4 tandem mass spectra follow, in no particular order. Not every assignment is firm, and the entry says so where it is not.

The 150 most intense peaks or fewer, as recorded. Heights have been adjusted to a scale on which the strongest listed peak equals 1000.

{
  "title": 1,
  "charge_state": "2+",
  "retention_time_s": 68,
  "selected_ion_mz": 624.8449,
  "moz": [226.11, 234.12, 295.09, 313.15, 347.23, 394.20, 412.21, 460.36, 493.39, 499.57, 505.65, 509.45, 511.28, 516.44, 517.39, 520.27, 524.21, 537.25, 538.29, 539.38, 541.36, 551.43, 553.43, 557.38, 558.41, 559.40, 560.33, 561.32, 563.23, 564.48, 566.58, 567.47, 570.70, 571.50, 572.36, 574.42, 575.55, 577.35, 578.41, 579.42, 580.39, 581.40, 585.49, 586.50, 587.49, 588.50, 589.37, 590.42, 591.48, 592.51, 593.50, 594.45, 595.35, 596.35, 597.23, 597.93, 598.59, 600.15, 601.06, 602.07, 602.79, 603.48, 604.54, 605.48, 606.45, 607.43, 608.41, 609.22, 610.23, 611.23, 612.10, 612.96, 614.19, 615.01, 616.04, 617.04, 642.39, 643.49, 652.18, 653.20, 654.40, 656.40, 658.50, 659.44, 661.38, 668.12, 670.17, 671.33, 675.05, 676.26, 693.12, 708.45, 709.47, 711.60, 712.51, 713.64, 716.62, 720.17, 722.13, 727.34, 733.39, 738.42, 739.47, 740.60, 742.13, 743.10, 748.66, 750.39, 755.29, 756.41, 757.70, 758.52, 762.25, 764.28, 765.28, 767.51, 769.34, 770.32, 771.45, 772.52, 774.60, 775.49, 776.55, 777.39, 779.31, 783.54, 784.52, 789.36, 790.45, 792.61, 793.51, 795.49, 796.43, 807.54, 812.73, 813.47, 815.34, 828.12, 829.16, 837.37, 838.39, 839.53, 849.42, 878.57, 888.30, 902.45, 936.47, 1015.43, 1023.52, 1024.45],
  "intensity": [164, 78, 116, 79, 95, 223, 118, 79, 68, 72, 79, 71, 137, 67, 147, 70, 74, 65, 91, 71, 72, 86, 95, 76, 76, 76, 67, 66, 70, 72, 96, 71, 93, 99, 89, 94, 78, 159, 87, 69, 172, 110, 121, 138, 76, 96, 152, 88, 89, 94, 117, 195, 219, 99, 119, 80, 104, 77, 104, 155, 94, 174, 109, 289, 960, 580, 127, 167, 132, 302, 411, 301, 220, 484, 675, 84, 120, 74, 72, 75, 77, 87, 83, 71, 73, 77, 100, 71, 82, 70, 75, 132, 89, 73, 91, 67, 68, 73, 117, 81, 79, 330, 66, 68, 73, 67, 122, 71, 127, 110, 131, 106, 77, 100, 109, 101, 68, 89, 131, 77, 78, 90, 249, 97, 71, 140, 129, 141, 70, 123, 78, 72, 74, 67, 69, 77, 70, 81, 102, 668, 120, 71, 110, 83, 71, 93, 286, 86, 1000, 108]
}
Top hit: (+26)-AQSVVDYLISK (likely, 70%)
Explained peaks: b2 = 226.11 | y2 = 234.12 | b3-H2O = 295.09 | b3 = 313.15 | y3 = 347.23 | b4-H2O = 394.20 | b4 = 412.21 | y4 = 460.36 | b5 = 511.28 | b6-NH3 = 609.22 | p-H2O++ = 616.04 | y6 = 738.42 | y6 isotope = 739.47 | b7 = 789.36 | b7 isotope = 790.45 | y7 = 837.37 | y7 isotope = 838.39 | b8 = 902.45 | y8 = 936.47 | b9 = 1015.43 | y9 = 1023.52 | y9 isotope = 1024.45

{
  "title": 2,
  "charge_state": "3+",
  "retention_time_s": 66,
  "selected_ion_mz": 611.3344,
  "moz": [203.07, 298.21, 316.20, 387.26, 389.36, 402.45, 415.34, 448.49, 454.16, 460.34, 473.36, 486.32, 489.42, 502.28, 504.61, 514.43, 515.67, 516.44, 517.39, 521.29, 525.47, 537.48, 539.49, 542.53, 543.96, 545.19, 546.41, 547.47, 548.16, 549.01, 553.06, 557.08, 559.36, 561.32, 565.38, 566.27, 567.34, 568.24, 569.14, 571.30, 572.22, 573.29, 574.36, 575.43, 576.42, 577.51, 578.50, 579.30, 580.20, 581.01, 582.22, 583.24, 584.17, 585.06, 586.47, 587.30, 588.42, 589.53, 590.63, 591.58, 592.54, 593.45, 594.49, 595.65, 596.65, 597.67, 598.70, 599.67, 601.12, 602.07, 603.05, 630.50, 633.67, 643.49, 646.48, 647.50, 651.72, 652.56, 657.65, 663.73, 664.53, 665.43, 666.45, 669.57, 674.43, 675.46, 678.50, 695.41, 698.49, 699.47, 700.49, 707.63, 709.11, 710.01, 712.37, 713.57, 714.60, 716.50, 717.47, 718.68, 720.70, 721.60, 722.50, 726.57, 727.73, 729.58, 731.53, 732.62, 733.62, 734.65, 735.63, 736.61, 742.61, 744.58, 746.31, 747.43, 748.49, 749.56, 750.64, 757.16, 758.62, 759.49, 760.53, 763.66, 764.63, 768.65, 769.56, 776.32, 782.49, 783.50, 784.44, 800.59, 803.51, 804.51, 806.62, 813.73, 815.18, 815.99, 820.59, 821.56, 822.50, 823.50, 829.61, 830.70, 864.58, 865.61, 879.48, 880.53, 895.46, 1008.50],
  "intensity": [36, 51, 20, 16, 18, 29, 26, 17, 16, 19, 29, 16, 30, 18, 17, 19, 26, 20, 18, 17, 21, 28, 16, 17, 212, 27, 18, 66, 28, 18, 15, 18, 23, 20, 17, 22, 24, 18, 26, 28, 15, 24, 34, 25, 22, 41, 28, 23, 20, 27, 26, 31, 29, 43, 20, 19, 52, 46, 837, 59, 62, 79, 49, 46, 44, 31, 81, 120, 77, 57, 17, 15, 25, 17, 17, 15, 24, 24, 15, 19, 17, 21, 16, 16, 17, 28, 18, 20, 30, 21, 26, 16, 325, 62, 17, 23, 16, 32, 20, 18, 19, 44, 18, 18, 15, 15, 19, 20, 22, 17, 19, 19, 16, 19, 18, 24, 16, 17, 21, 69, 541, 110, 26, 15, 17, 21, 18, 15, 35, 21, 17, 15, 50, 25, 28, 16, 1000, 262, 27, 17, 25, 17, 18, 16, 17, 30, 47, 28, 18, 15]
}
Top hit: TTLVNNDAAKPLFDIAK picked at isotope +1 (likely, 80%); alternatively TTLVN(deam)NDAAKPLFDIAK (long shot, 10%); alternatively TTLVNN(deam)DAAKPLFDIAK (long shot, 10%)
Explained peaks, assuming the first: b3 = 316.20 | y15+++ = 543.96 | y5 = 593.45 | y13++ = 709.11 | y14++ = 758.62 | y7 = 803.51 | y7 isotope = 804.51 | y15++ = 815.18

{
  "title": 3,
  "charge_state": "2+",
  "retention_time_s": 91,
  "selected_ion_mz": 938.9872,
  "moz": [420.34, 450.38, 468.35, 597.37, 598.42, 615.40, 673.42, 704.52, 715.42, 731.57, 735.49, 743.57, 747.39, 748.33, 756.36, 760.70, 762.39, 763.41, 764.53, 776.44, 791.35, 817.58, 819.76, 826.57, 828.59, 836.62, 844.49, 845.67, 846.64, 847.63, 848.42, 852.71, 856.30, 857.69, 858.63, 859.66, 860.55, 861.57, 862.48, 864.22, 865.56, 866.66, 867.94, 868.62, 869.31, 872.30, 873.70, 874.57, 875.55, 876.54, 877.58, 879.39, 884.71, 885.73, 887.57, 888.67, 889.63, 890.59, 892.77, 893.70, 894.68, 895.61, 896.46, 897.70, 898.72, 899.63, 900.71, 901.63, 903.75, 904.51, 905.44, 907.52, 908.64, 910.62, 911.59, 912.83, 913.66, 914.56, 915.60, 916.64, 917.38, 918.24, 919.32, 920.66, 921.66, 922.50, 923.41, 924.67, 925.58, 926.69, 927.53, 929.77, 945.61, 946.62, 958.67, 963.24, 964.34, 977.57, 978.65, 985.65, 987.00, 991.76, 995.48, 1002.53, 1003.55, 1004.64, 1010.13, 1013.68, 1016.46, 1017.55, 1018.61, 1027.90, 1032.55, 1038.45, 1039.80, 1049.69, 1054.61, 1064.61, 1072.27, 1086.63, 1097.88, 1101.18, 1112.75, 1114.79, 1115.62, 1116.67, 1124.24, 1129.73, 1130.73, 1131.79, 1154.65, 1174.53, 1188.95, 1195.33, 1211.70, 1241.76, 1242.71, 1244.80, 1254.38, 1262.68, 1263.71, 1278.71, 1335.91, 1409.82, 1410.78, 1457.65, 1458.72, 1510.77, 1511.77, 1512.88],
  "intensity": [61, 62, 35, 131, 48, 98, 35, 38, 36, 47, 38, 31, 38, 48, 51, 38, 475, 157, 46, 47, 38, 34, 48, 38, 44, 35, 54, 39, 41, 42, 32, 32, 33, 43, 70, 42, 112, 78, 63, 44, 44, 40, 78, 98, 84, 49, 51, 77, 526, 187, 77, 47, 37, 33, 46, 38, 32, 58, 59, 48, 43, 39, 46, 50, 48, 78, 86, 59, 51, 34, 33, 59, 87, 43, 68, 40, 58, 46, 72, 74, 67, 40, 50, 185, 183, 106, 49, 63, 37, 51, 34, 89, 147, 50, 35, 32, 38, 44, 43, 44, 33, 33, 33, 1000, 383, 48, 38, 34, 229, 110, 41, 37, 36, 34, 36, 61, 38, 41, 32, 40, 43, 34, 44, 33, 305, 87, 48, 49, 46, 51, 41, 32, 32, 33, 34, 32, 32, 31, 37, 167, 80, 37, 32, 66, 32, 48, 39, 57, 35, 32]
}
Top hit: (+26)-ALGVTFFLPEGDAISASR (long shot, 35%)
Explained peaks: y4 = 420.34 | b5-H2O = 450.38 | b5 = 468.35 | b6-H2O = 597.37 | b6-H2O isotope = 598.42 | b6 = 615.40 | b7 = 762.39 | b7 isotope = 763.41 | y8 = 776.44 | b8 = 875.55 | b8 isotope = 876.54 | y10 = 1002.53 | y10 isotope = 1003.55 | y11 = 1115.62 | y11 isotope = 1116.67 | y12 = 1262.68 | y12 isotope = 1263.71 | y13 = 1409.82 | y13 isotope = 1410.78 | y14 = 1510.77 | y14 isotope = 1511.77

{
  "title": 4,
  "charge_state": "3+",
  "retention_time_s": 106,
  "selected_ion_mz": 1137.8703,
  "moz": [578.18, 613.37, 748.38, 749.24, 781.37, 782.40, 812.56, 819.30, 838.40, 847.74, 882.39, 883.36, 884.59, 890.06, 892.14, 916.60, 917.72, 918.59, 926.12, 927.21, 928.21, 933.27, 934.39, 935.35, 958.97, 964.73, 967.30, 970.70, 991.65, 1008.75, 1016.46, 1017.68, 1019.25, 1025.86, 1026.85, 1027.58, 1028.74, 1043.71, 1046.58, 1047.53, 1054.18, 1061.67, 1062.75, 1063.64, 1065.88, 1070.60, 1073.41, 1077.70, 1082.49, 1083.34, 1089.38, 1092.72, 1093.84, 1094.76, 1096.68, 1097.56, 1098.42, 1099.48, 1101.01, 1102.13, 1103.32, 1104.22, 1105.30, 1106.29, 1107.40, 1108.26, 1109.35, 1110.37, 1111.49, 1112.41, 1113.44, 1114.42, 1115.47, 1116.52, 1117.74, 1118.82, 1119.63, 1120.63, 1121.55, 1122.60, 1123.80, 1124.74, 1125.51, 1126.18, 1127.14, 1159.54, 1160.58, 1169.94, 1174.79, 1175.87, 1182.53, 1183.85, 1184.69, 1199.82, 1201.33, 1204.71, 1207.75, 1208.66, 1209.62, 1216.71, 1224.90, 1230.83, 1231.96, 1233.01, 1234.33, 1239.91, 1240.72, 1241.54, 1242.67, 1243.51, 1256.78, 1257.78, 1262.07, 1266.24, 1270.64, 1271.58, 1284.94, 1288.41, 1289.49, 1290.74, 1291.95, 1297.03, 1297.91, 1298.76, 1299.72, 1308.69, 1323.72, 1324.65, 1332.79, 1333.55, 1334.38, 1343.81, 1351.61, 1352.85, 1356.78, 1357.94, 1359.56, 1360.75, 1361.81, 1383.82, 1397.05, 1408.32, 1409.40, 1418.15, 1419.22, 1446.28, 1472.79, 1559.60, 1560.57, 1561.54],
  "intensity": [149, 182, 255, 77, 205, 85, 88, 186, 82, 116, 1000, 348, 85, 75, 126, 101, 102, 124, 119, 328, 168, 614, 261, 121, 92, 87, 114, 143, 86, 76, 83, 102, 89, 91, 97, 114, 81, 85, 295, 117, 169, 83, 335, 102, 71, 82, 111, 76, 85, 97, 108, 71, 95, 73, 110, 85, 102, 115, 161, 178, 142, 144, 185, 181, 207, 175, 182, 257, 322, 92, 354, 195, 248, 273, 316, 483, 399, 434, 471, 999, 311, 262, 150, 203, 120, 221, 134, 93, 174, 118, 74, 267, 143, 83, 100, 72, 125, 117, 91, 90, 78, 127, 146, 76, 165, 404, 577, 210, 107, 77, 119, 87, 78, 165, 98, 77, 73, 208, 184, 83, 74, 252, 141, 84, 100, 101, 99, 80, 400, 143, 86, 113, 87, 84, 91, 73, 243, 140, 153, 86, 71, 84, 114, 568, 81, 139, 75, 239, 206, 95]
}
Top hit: RAAGEQPATPQ(deam)VTAEDASASLAELLNAGLGGSDNE (very likely, 85%)
Calculated mass: 3410.6074 Da
Explained peaks: y6 = 578.18 | b6 = 613.37 | y8 = 748.38 | y8 isotope = 749.24 | b8 = 781.37 | b8 isotope = 782.40 | y9 = 819.30 | b9 = 882.39 | b9 isotope = 883.36 | b19++ = 927.21 | y10 = 933.27 | y10 isotope = 934.39 | b20++ = 970.70 | y11 = 1046.58 | y11 isotope = 1047.53 | b22++ = 1062.75 | y12 = 1159.54 | y12 isotope = 1160.58 | b24++ = 1183.85 | b12 = 1207.75 | b12 isotope = 1208.66 | b25++ = 1239.91 | b13 = 1308.69 | b27++ = 1332.79 | y14 = 1359.56 | y14 isotope = 1360.75 | b29++ = 1418.15 | b30++ = 1446.28 | y15 = 1472.79

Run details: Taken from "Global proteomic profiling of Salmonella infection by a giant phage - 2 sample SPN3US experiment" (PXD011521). Cells pelleted and boiled in SDS buffer; SDS-PAGE with six gel slices per lane; TCEP reduction, iodoacetamide alkylation, trypsin digestion; label-free HPLC-ESI-MS/MS on an LTQ Orbitrap Velos Pro. Protease: trypsin. The mass spectrometer used for acquisition was LTQ Orbitrap Velos. Fragment masses are of low resolution, good to about 0.5 m/z.